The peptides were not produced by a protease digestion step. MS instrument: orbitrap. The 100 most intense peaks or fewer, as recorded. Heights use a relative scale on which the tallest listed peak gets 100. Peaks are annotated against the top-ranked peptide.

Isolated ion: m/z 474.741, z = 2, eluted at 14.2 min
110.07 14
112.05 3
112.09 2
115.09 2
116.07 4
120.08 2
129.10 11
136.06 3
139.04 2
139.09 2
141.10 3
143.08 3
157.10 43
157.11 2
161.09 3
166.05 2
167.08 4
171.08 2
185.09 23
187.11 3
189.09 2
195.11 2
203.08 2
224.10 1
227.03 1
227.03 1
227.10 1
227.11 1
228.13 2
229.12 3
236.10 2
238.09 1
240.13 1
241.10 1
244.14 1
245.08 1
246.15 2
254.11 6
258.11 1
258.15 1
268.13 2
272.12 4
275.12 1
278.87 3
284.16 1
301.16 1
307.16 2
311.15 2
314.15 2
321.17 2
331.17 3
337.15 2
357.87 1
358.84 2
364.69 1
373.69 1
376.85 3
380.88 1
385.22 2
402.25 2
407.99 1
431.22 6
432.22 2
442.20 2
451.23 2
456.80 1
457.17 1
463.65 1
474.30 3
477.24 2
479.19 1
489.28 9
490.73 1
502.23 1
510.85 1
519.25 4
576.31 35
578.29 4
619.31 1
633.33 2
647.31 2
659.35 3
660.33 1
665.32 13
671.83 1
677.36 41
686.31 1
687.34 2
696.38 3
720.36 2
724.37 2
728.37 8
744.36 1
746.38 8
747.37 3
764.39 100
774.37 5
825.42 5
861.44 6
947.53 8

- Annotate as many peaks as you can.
  246.15: y2 +QV, 402.25: y3 +R, 489.28: y4 +S, 576.31: y5 +S, 677.36: y6 +T, 764.39: y7 +S, 861.44: y8 +P, 431.22: y8^2, 185.09: b2 +SP, 272.12: b3 +S, 228.13: y2-H2O, 229.12: y2-NH3, 385.22: y3-NH3, 659.35: y6-H2O, 660.33: y6-NH3, 746.38: y7-H2O, 747.37: y7-NH3, 373.69: y7-H2O^2, 167.08: b2-H2O, 254.11: b3-H2O, 686.31: b7-NH3, 157.10: a2, 161.09: internal ST-CO, 171.08: internal ST-H2O, 189.09: internal ST, 244.14: internal SR, 331.17: internal SSR, 432.22: internal TSSR, 112.09: R-NH3 immonium

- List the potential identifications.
  SPSTSSRQV (confident, 99%)

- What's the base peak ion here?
  Assignment for m/z 764.39: y7, i.e. the last 7 residues (STSSRQV), charge 1+.